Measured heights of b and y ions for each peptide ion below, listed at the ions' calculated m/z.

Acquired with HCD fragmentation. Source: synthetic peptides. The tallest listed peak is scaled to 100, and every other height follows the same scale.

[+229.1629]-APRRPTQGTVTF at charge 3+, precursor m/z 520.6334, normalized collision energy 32
[166.086]=77 "y1+";
[267.134]=61 "y2+";
[301.207]=3 "b1+";
[355.735]=5 "b4++";
[454.785]=1 "b6++";
[518.814]=3 "b7++";
[547.325]=6 "b8++";
[597.849]=60 "b9++";
[647.383]=100 "b10++";
[697.907]=64 "b11++"

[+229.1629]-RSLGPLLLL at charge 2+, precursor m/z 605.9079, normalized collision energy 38
[132.102]=3 "y1+";
[245.186]=14 "y2+";
[322.208]=4 "b4++";
[370.734]=15 "b5++";
[386.271]=2 "b1+";
[427.276]=65 "b6++";
[473.303]=1 "b2+";
[483.819]=100 "b7++";
[540.361]=38 "b8++";
[586.387]=1 "b3+";
[643.409]=3 "b4+";
[740.462]=1 "b5+";
[825.544]=12 "y8+";
[853.546]=21 "b6+";
[966.630]=21 "b7+";
[1079.714]=2 "b8+"

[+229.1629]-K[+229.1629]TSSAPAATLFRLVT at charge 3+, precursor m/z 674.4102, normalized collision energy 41
[120.066]=4 "y1+";
[219.134]=4 "y2+";
[294.218]=15 "b1++";
[344.742]=14 "b2++";
[388.258]=44 "b3++";
[431.774]=100 "b4++";
[467.292]=79 "b5++";
[488.319]=7 "y4+";
[515.818]=13 "b6++";
[544.827]=2 "y10++";
[551.337]=50 "b7++";
[586.856]=46 "b8++";
[587.428]=4 "b1+";
[635.388]=12 "y5+";
[637.379]=48 "b9++";
[688.476]=2 "b2+";
[693.922]=10 "b10++";
[748.472]=13 "y6+";
[767.456]=5 "b11++";
[775.508]=4 "b3+";
[849.519]=13 "y7+";
[862.540]=10 "b4+";
[902.048]=5 "b13++";
[920.556]=16 "y8+";
[933.577]=29 "b5+";
[991.594]=13 "y9+";
[1088.646]=30 "y10+";
[1101.667]=2 "b7+";
[1159.683]=5 "y11+";
[1172.704]=2 "b8+";
[1246.715]=4 "y12+";
[1273.752]=2 "b9+";
[1333.747]=4 "y13+";
[1434.795]=3 "y14+"

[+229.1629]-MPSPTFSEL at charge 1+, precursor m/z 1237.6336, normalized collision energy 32
[361.211]=100 "b1+";
[458.263]=13 "b2+";
[495.245]=5 "y4+";
[545.295]=57 "b3+";
[693.345]=48 "y6+";
[743.396]=21 "b5+";
[780.377]=6 "y7+";
[877.430]=49 "y8+";
[890.464]=23 "b6+";
[977.496]=15 "b7+";
[1106.539]=18 "b8+"

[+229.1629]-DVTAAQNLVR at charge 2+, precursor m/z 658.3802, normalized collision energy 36
[175.119]=100 "y1+";
[274.187]=9 "y2+";
[345.197]=93 "b1+";
[387.271]=8 "y3+";
[444.266]=38 "b2+";
[501.314]=9 "y4+";
[545.313]=29 "b3+";
[616.350]=70 "b4+";
[629.373]=9 "y5+";
[687.387]=62 "b5+";
[700.410]=21 "y6+";
[771.447]=29 "y7+";
[815.446]=46 "b6+";
[872.495]=57 "y8+";
[929.489]=77 "b7+";
[971.563]=97 "y9+";
[1042.573]=34 "b8+";
[1141.641]=31 "b9+"

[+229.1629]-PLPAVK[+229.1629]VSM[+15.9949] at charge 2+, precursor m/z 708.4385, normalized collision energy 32
[166.053]=4 "y1+";
[327.223]=2 "b1+";
[440.307]=100 "b2+";
[532.865]=30 "b6++";
[537.360]=2 "b3+";
[582.399]=52 "b7++";
[608.397]=12 "b4+";
[625.915]=45 "b8++";
[707.465]=19 "b5+";
[709.412]=9 "y4+";
[808.480]=4 "y5+";
[879.517]=3 "y6+";
[976.570]=76 "y7+";
[1089.654]=5 "y8+"

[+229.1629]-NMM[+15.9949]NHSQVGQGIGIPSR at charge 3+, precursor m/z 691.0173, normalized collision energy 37
[175.119]=32 "y1+";
[262.151]=3 "y2+";
[344.213]=8 "b1+";
[359.204]=45 "y3+";
[437.199]=23 "b5++";
[472.288]=6 "y4+";
[475.254]=14 "b2+";
[480.715]=35 "b6++";
[529.309]=30 "y5+";
[544.744]=22 "b7++";
[594.279]=7 "b8++";
[622.289]=13 "b3+";
[622.789]=5 "b9++";
[642.393]=15 "y6+";
[686.819]=3 "b10++";
[699.415]=38 "y7+";
[715.329]=6 "b11++";
[736.332]=24 "b4+";
[800.382]=4 "b13++";
[827.473]=18 "y8+";
[873.391]=5 "b5+";
[884.495]=100 "y9+";
[960.423]=2 "b6+";
[983.563]=45 "y10+";
[1111.622]=27 "y11+";
[1198.654]=29 "y12+"

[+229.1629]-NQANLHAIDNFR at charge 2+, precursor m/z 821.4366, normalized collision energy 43
[175.119]=42 "y1+";
[322.187]=26 "y2+";
[344.213]=43 "b1+";
[436.230]=100 "y3+";
[454.251]=22 "b6++";
[472.272]=34 "b2+";
[489.770]=11 "b7++";
[543.309]=24 "b3+";
[551.257]=14 "y4+";
[657.352]=82 "b4+";
[664.341]=8 "y5+";
[735.378]=15 "y6+";
[770.436]=52 "b5+";
[872.437]=14 "y7+";
[907.495]=10 "b6+";
[985.521]=4 "y8+";
[1099.564]=4 "y9+";
[1170.601]=6 "y10+"

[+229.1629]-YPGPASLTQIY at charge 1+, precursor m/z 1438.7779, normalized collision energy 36
[182.081]=2 "y1+";
[393.234]=100 "b1+";
[490.286]=11 "b2+";
[547.308]=26 "b3+";
[644.361]=3 "b4+";
[715.398]=18 "b5+";
[724.388]=4 "y6+";
[802.430]=31 "b6+";
[915.514]=14 "b7+";
[1016.561]=11 "b8+";
[1046.552]=6 "y10+";
[1144.620]=11 "b9+";
[1257.704]=2 "b10+"

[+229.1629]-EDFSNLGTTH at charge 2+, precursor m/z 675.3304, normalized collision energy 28
[156.077]=100 "y1+";
[257.124]=36 "y2+";
[358.172]=8 "y3+";
[359.213]=4 "b1+";
[415.194]=14 "y4+";
[474.240]=18 "b2+";
[528.278]=5 "y5+";
[621.308]=8 "b3+";
[642.321]=1 "y6+";
[708.340]=7 "b4+";
[729.353]=1 "y7+";
[822.383]=30 "b5+";
[876.421]=3 "y8+";
[935.467]=16 "b6+";
[991.448]=1 "y9+";
[992.489]=17 "b7+";
[1093.536]=17 "b8+";
[1194.584]=17 "b9+"

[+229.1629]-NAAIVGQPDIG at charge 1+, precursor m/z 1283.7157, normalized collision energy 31
[344.213]=14 "b1+";
[401.203]=11 "y4+";
[415.250]=23 "b2+";
[486.287]=75 "b3+";
[599.371]=100 "b4+";
[698.440]=72 "b5+";
[755.461]=37 "b6+";
[883.520]=78 "b7+";
[1095.600]=16 "b9+";
[1208.684]=5 "b10+"

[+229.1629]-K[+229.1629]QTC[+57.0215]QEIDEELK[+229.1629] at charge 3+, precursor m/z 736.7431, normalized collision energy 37
[294.218]=6 "b1++";
[358.247]=11 "b2++";
[376.276]=49 "y1+";
[408.771]=10 "b3++";
[488.282]=2 "y6++";
[488.786]=19 "b4++";
[489.360]=34 "y2+";
[552.815]=38 "b5++";
[587.428]=10 "b1+";
[616.832]=8 "y8++";
[617.337]=100 "b6++";
[618.402]=17 "y3+";
[673.879]=16 "b7++";
[715.487]=6 "b2+";
[731.392]=72 "b8++";
[747.445]=38 "y4+";
[795.914]=21 "b9++";
[816.534]=3 "b3+";
[860.435]=22 "b10++";
[862.472]=47 "y5+";
[916.977]=5 "b11++";
[975.556]=20 "y6+";
[976.565]=10 "b4+";
[1104.624]=15 "b5+";
[1232.657]=6 "y8+";
[1233.666]=11 "b6+";
[1346.750]=2 "b7+";
[1392.688]=3 "y9+";
[1461.777]=5 "b8+";
[1493.735]=3 "y10+";
[1590.820]=1 "b9+";
[1719.862]=3 "b10+"